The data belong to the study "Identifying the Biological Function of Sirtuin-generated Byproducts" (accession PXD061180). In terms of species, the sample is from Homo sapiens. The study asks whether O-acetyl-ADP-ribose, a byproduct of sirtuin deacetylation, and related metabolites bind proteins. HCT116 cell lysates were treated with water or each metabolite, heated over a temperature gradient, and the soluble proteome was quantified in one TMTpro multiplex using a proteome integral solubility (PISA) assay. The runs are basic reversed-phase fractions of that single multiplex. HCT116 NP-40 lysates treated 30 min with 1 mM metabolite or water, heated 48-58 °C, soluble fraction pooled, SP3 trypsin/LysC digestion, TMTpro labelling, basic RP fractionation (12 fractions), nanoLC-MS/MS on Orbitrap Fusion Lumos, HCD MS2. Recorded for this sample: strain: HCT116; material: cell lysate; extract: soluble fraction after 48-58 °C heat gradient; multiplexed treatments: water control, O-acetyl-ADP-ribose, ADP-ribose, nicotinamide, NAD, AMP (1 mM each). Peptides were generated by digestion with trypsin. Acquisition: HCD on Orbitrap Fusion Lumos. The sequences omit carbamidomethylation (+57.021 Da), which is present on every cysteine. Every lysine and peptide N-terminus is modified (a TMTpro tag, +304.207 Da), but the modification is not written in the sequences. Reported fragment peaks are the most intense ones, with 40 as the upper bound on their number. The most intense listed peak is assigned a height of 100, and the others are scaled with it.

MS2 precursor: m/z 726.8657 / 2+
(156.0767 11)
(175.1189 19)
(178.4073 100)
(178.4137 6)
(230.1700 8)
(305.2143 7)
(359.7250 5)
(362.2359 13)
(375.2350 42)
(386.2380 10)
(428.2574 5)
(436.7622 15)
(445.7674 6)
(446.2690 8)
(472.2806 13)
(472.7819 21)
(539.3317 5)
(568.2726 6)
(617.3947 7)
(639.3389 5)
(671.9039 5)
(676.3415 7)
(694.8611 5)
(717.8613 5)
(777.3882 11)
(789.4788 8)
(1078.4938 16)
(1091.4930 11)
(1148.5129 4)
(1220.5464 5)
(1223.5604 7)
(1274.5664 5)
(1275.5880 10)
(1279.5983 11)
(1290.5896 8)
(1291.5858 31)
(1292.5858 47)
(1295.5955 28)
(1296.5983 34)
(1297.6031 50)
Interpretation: GPGCTWDSLR (confident, 99%)
Modified residues: only the fixed ones
Elemental formula: C56[13C]7H98N16[15N]2O19S
Error: +1.1 ppm
Matched intensity: 21%
Bond coverage: 5 of 9
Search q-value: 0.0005
Protein match: RISC-loading complex subunit TARBP2 (TARBP2, Q15633)
Location: 260-269
Organism: Homo sapiens
Measured neutral mass: 1451.717 Da
Ions assigned: 175.1189 (y1), 375.2350 (y3), 1091.4930 (y9), 362.2359 (b1), 676.3415 (b4), 777.3882 (b5), 1078.4938 (b7), 717.8613 (prec-H2O 2+), 305.2143 (intact tag)